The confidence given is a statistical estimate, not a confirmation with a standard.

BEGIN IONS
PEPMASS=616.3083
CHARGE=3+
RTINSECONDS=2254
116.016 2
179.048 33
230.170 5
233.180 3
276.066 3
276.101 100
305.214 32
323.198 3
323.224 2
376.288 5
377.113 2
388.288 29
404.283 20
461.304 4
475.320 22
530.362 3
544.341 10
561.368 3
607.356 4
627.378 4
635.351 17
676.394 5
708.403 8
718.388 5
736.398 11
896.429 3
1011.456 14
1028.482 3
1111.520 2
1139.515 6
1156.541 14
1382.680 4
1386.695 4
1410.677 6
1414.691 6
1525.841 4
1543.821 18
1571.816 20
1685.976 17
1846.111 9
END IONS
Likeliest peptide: [+304.2071]-VAC[+57.0215]TC[+57.0215]DQK[+304.2071]PC[+57.0215] - almost certain
Theoretical neutral mass: 1845.9033 Da
Precursor error: -0.1 ppm
Backbone bonds with an ion: 9 of 9
Taxon: Rattus norvegicus
Observed mass: 1845.903 Da
Order taken from the database: none
Ions assigned: 179.048 -> y1, 276.066 -> internal-C[+57.0215]D, 276.101 -> y2, 305.214 -> intact tag, 376.288 -> a1, 377.113 -> internal-TC[+57.0215]D, 404.283 -> b1, 475.320 -> b2, 530.362 -> internal-K[+304.2071]P, 561.368 -> internal-QK[+304.2071], 607.356 -> a3, 635.351 -> b3, 676.394 -> internal-DQK[+304.2071], 708.403 -> y3, 718.388 -> b4-H2O, 736.398 -> b4, 896.429 -> b5, 1011.456 -> b6, 1111.520 -> y6, 1139.515 -> b7, 1543.821 -> a8, 1571.816 -> b8

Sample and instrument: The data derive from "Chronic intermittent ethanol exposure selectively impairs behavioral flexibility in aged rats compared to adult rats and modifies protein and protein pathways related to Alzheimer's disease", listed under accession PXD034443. The sample was taken from Rattus norvegicus. Sample conditions: material: hippocampus; time: aged (70 weeks old at start); tmt mix: ethanol gavage and water gavage rats; fraction: 2. The proteins had been digested by trypsin. Data were collected on Q Exactive HF.